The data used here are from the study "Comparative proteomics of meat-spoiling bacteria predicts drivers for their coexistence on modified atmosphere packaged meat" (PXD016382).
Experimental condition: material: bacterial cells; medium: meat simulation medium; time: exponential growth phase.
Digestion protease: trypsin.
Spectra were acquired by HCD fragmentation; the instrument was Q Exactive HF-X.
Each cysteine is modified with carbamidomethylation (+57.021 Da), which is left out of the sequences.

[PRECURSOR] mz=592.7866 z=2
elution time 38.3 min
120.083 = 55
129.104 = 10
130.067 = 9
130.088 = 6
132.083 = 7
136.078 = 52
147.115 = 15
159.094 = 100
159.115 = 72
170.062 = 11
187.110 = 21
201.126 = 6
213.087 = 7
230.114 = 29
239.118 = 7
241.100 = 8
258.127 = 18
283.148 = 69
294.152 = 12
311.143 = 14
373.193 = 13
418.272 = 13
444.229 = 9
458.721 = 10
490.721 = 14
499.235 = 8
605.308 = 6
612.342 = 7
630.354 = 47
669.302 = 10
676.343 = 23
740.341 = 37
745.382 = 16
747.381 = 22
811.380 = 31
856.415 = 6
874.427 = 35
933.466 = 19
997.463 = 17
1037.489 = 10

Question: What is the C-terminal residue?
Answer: Lysine, written K.

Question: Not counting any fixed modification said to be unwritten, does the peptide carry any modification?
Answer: The answer is no.

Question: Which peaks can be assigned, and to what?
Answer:
mz,ion
147.115,y1
418.272,y4
630.354,y6
745.382,y7
373.193,y7^2
874.427,y8
1037.489,y9
311.143,b2
129.104,y1-H2O
130.088,y1-NH3
612.342,y6-H2O
856.415,y8-H2O
283.148,a2
120.083,imm. F
136.078,imm. Y

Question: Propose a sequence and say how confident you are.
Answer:
1. FYEDPDTGIK | 99%

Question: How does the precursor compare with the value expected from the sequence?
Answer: Calculation gives m/z 592.7771, hence an error of +16.0 ppm.

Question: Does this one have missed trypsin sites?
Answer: Zero missed sites.

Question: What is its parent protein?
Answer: FAD:protein FMN transferase (RAK27_12655, A0AAW9K188, Carnobacterium maltaromaticum), residues 268 to 277.

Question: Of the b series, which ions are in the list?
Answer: b2.